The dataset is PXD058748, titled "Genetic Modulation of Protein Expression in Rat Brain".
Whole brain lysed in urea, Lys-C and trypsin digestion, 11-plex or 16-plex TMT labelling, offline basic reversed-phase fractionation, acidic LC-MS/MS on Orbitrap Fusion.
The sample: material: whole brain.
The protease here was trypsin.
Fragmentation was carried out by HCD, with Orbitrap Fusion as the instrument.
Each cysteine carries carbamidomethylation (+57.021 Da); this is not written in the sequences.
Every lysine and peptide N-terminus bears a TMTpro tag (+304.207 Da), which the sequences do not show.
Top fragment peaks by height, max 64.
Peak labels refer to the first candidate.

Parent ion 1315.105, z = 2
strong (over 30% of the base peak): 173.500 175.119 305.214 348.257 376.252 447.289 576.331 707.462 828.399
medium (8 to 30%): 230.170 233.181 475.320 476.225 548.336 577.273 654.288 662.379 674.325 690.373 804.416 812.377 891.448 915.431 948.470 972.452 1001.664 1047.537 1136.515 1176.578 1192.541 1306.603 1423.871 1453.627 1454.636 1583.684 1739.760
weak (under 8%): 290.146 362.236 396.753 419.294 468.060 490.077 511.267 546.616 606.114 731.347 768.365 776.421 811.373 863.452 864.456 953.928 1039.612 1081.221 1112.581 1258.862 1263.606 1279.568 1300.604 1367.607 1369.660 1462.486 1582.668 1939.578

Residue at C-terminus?
Arginine [R].

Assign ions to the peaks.
y1: 175.119
y2: 290.146
y3: 476.225
y4: 577.273
y5: 674.325
y6: 731.347
y7: 828.399
y8: 915.431
y9: 972.452
y11: 1192.541
y12: 1279.568
y14: 1453.627
y15: 1582.668
b1: 376.252
b2: 447.289
b3: 576.331
b4: 690.373
b5: 804.416
b6: 891.448
b7: 948.470
b8: 1047.537
b9: 1176.578
b10: 1263.606
y7-17: 811.373
a1: 348.257
a2: 419.294
a3: 548.336
a4: 662.379
a5: 776.421
a6: 863.452
prec-17^2: 1306.603
internal PGPTWD: 654.288
whole tag: 305.214
y14 isotope: 1454.636
y15 isotope: 1583.684

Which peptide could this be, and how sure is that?
AAENNSGVESSSGYGSPGPTWDR 99%